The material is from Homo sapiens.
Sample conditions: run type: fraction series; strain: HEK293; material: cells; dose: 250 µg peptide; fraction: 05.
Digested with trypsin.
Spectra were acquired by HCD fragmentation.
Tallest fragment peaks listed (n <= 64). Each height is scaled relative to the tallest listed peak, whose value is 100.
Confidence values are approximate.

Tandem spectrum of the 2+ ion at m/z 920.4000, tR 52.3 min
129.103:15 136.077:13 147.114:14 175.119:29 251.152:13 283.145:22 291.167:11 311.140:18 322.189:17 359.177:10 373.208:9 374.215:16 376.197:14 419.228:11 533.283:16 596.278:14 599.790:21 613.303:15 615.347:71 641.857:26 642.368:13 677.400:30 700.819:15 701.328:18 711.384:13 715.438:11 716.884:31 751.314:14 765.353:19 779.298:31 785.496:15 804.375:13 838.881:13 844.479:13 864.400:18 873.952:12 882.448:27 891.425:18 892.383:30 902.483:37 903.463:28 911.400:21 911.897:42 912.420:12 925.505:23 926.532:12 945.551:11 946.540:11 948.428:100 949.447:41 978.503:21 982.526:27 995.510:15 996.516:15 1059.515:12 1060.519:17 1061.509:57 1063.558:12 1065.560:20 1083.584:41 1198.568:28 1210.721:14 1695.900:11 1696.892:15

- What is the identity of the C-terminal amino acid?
  R, arginine.

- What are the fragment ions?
  136.077,Y immonium
175.119,y1
283.145,a2
311.140,b2
376.197,y3
599.790,y11++
700.819,y13++
765.353,y14++
779.298,b6
804.375,y7
838.881,y15++
892.383,b7
911.400,precursor-H2O++
911.897,precursor-NH3++
948.428,y9
1061.509,y10
1198.568,y11

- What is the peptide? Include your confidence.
    YFESDHLGSGSHFSNR | 90%

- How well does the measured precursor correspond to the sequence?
  We calculate m/z 920.4059, so the error is -6.4 ppm.

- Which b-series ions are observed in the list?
  b2, b6 and b7.

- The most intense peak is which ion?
  Peak at m/z 948.428, assigned y9: the last 9 residues (GSGSHFSNR), charge 1+.

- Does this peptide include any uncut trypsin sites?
  Missed sites: 0.